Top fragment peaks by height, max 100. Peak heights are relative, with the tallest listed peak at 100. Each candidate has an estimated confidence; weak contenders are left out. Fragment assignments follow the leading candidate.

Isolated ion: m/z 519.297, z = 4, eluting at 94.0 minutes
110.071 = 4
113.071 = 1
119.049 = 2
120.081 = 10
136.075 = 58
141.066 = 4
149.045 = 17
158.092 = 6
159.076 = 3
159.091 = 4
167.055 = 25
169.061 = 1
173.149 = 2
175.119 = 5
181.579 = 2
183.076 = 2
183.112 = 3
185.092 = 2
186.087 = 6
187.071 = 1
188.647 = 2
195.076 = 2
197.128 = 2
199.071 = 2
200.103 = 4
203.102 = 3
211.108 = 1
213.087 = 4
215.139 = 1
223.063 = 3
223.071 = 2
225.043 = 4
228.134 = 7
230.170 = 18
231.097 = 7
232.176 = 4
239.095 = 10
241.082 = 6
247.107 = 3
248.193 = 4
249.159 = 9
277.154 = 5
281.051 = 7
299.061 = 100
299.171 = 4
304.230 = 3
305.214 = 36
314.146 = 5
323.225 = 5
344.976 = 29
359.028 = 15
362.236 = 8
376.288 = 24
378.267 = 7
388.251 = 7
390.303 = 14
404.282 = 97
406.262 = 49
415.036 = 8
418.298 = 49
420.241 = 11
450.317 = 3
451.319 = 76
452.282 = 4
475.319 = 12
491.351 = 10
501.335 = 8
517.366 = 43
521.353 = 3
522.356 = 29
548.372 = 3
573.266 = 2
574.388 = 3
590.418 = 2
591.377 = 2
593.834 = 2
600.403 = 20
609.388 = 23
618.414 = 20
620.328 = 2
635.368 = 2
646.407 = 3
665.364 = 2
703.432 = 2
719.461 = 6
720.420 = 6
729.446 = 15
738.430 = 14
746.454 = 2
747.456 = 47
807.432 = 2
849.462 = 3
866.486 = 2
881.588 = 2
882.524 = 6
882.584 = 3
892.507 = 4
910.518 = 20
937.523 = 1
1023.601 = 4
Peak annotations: imm. Y 136.075, internal SA-H2O 141.066, internal NA-CO 158.092, internal SA 159.076, internal NA 186.087, internal IT-H2O 197.128, internal AQ 200.103, internal TE-CO 203.102, internal TE-H2O 213.087, internal IT 215.139, internal LN 228.134, internal TE 231.097, internal YL-CO 249.159, internal YL 277.154, internal LNA 299.171, tag ion 305.214, internal NAQ 314.146, a1 376.288, b1 404.282, y1 451.319, b2 517.366, y2 522.356, a3 590.418, y3-H2O 591.377, b3-H2O 600.403, y3 609.388, b3 618.414, a4 719.461, y4-H2O 720.420, b4-H2O 729.446, y4 738.430, b4 747.456, y5-NH3 849.462, y5 866.486, a5 882.524, b5-H2O 892.507, b5 910.518, y6 937.523, b6 1023.601
Peptide matches:
1) [+304.2071]-VITEYLNAQESAK[+304.2071] (secure, 99%)
PTMs: a TMTpro tag on the N-terminus and a TMTpro tag on K13 | Bonds covered: 12 of 12 | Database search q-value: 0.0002 | Protein match: Staphylococcal nuclease domain-containing protein 1 (Snd1, Q78PY7) | Residues whose order the peaks leave open: none

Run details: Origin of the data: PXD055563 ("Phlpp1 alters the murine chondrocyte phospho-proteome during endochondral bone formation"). Source organism: Mus musculus. Digestion of the proteins employed trypsin. Source instrument: Orbitrap Fusion Lumos.